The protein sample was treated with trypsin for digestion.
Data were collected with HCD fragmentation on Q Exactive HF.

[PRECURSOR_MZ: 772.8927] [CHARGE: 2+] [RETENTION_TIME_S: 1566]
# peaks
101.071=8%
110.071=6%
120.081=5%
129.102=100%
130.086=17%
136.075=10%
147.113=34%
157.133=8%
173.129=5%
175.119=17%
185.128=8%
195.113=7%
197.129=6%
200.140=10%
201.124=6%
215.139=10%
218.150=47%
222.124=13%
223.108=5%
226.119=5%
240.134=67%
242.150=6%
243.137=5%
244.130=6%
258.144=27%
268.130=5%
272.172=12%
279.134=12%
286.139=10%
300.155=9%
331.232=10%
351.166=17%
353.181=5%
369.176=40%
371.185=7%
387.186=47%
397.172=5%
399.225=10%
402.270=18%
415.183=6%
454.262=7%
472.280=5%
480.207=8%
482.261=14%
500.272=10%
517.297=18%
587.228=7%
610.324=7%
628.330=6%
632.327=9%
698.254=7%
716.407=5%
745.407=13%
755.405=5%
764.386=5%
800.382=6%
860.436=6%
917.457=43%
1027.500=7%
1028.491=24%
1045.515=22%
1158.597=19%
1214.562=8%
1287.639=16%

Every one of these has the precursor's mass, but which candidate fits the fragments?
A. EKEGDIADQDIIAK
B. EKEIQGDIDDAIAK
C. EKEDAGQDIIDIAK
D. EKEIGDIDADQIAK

EKEIQGDIDDAIAK, option B. In terms of matched b and y ions, the counts are 8 for A, 19 for B, 8 for C and 10 for D.

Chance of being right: 99%
Labelled peaks:
ion	m/z
imm. Q	101.071
y1-H2O	129.102
y1-NH3	130.086
y1	147.113
AI-CO internal	157.133
AI internal	185.128
y2-H2O	200.140
y2-NH3	201.124
y2	218.150
b2-H2O	240.134
IQ internal	242.150
b2	258.144
GDI internal	286.139
DAI internal	300.155
y3	331.232
b3-H2O	369.176
b3	387.186
y4	402.270
IDDA internal	415.183
b4-H2O	482.261
b4	500.272
y5	517.297
b5-H2O	610.324
b5	628.330
y6	632.327
y7	745.407
precursor-NH3²⁺	764.386
b7	800.382
y8	860.436
y9	917.457
y10-H2O	1027.500
b9	1028.491
y10	1045.515
y11	1158.597
b11	1214.562
y12	1287.639